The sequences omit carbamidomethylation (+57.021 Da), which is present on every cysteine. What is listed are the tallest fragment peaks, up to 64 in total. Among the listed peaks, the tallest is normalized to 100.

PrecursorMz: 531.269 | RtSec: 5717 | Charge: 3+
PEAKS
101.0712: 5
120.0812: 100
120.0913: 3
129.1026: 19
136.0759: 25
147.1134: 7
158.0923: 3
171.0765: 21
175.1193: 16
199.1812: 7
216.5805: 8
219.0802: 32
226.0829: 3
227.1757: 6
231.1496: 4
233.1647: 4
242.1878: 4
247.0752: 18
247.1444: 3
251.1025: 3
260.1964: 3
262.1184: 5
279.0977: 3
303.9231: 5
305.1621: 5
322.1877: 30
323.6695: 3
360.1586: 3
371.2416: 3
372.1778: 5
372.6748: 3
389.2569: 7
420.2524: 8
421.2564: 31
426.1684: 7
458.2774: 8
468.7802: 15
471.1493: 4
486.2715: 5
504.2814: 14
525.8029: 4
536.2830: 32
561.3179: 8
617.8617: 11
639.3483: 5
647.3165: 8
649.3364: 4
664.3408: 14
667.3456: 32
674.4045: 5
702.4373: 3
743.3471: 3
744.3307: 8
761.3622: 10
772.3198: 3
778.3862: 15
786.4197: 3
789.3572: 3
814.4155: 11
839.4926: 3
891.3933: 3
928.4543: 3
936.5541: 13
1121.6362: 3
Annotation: 175.1193 -> y1 +R; 322.1877 -> y2 +F; 421.2564 -> y3 +V; 536.2830 -> y4 +D; 664.3408 -> y5 +Q; 778.3862 -> y6 +N; 242.1878 -> b2 +KL; 389.2569 -> b3 +F; 504.2814 -> b4 +D; 667.3456 -> b5 +Y; 814.4155 -> b6 +F; 928.4543 -> b7 +N; 158.0923 -> y1-NH3; 305.1621 -> y2-NH3; 647.3165 -> y5-NH3; 323.6695 -> y5-H2O^2; 761.3622 -> y6-NH3; 371.2416 -> b3-H2O; 486.2715 -> b4-H2O; 649.3364 -> b5-H2O; 639.3483 -> a5; 786.4197 -> a6; 247.1444 -> internal-VF; 251.1025 -> internal-DY-CO; 262.1184 -> internal-FN; 279.0977 -> internal-DY; 426.1684 -> internal-FDY; 101.0712 -> Q immonium; 120.0812 -> F immonium; 136.0759 -> Y immonium
Rank 1: KLFDYFNQDVFR 99%
PTMs: none | Monoisotopic mass: 1590.7831 Da | Intensity explained: 62% | Bond coverage: 10 of 11 | Organism: Mus musculus | Precursor neutral mass: 1590.785 Da
Probably mixed in: DMLLANPHELSLLK, 3+, precursor 531.96. Ions: 147.1134 -> y1; 247.0752 -> b2; 260.1964 -> y2; 360.1586 -> b3; 702.4373 -> y6; 936.5541 -> y8; 1121.6362 -> y10

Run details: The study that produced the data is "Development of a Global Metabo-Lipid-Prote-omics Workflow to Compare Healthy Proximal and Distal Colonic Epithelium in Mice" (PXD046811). Sample species: Mus musculus. Conditions of this sample: genotype: wild type; health: healthy. For digestion, trypsin was used. For these measurements the instrument was Q Exactive HF-X and fragmentation was done by HCD.